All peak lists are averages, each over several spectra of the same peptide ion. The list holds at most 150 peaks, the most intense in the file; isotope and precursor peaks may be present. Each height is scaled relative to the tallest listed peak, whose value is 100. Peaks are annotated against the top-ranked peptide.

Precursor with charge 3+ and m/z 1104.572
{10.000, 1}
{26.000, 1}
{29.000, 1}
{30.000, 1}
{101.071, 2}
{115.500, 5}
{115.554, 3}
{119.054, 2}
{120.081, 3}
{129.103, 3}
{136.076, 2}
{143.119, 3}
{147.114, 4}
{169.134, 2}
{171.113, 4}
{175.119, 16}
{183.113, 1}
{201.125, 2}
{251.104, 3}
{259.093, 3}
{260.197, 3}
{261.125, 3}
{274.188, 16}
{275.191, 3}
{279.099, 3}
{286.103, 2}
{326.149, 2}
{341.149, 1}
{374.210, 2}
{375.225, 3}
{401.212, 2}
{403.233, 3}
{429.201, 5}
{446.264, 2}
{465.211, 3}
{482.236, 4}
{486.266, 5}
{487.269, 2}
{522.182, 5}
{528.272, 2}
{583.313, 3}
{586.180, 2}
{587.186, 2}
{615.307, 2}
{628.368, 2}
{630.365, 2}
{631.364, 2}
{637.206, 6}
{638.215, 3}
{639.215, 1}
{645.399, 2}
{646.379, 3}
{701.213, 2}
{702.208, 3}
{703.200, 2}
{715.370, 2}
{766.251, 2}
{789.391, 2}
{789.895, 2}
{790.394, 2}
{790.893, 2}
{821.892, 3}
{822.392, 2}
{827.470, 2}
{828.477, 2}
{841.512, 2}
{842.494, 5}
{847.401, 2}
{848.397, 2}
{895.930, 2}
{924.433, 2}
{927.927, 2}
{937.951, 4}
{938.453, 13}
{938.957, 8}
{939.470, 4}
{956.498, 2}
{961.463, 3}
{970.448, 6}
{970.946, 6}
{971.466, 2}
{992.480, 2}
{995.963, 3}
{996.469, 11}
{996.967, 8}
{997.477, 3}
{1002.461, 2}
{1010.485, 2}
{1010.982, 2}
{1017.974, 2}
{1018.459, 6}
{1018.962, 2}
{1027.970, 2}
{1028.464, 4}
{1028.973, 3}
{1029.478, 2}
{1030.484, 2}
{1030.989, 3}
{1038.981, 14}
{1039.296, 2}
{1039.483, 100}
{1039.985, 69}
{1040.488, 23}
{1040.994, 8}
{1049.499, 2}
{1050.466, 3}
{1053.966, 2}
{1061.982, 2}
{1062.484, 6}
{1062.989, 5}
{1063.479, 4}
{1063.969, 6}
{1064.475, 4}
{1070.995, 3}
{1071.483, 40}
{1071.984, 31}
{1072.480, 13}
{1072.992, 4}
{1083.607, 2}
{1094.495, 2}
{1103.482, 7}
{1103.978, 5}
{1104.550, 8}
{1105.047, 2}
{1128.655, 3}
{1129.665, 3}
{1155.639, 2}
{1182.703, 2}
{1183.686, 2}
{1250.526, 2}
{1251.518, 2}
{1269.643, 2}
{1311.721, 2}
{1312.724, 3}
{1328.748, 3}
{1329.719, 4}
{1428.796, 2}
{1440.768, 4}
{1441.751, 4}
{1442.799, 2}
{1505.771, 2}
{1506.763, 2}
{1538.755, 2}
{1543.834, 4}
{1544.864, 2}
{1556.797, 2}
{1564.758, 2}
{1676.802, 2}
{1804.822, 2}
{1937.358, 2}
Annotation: 147.114 (y1 +K); 260.197 (y2 +L); 375.225 (y3 +N(deam)); 446.264 (y4 +A); 646.379 (y6 +SL); 842.494 (y8 +PV); 1155.639 (y12); 171.113 (b2 +GI); 429.201 (b4 +EE); 528.272 (b5 +V); 1010.485 (b10); 129.103 (y1-H2O); 628.368 (y6-H2O); 956.498 (y20-NH3++); 992.480 (b10-H2O); 143.119 (a2); 401.212 (a4); 101.071 (immonium Q); 136.076 (immonium Y)
Leading candidate: GIEEVGPNN(deam)VPYIVATITSNSAGGQPVSLAN(deam)LK (tentative, 45%) or GIEEVGPN(deam)NVPYIVATITSNSAGGQPVSLAN(deam)LK (doubtful, 35%) or GIEEVGPNNVPYIVATITSN(deam)SAGGQPVSLAN(deam)LK (doubtful, 5%)
These differ only in where the modification sits.
From protein: Tryptophanase (tnaA, P0A853)
Location: 179-211
Taxon: Escherichia coli

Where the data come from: The sample derives from Escherichia coli. Acquired with HCD fragmentation.